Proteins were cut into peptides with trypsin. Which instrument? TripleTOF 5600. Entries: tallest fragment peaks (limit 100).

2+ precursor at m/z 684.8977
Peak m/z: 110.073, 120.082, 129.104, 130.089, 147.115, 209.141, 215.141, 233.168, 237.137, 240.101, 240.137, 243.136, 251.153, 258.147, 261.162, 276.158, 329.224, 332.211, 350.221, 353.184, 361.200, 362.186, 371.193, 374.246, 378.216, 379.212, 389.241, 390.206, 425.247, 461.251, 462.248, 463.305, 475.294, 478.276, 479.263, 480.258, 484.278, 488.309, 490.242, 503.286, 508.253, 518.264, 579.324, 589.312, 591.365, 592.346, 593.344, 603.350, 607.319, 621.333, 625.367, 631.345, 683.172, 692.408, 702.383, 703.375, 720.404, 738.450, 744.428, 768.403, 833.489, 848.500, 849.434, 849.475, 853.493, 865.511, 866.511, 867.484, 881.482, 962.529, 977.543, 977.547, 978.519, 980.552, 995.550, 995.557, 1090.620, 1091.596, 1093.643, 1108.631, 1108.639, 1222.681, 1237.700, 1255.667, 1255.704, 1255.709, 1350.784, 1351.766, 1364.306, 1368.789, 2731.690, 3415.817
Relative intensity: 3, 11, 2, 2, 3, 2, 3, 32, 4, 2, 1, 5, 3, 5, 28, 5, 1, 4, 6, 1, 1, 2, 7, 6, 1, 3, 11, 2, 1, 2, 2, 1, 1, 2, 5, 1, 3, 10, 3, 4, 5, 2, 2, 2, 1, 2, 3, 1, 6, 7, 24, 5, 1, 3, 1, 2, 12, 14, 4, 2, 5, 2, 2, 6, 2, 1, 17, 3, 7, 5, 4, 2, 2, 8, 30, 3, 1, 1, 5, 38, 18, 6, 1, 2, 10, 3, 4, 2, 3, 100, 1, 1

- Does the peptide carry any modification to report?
  No, there is none to report.

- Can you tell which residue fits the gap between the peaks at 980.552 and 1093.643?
  The two peaks differ by 113.091; this matches leucine or isoleucine (L/I), residue mass 113.084.

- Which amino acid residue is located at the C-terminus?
  K = lysine.

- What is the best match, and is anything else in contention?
  LFLEQIHVLEK
Conf.: very strong

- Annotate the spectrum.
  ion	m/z
y1+	147.115
y2+	276.158
y3+	389.241
y4+	488.309
y5+	625.367
y6+	738.450
y7+	866.511
y8+	995.550
y9+	1108.639
y10+	1255.704
b2+	261.162
b3+	374.246
b4+	503.286
b5+	631.345
b6+	744.428
b7+	881.482
b8+	980.552
b9+	1093.643
b10+	1222.681
y1-H2O+	129.104
y1-NH3+	130.089
y2-H2O+	258.147
y7-H2O+	848.500
y7-NH3+	849.475
y7-NH3++	425.247
y8-H2O+	977.543
y8-NH3+	978.519
y9-H2O+	1090.620
y9-NH3+	1091.596
y10-H2O+	1237.700
a2+	233.168
a4+	475.294
a5+	603.350
a7+	853.493
prec+	1368.789
internal HV-CO	209.141
internal LE-CO	215.141
internal HV	237.137
internal LE	243.136
internal IHV	350.221
internal LEQ-H2O	353.184
internal LEQ	371.193
internal QIH	379.212
internal FLE	390.206
internal IHVL	463.305
internal QIHV	478.276
internal HVLE	479.263
internal LEQI	484.278
internal EQIH	508.253
internal FLEQ	518.264
Imm-H	110.073
Imm-F	120.082

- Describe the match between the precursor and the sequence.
  The expected m/z is 684.8979, making the error -0.3 ppm.

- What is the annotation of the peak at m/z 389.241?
  m/z: 389.241 | Ion: y3+ | Description: the last 3 residues (LEK), charge 1+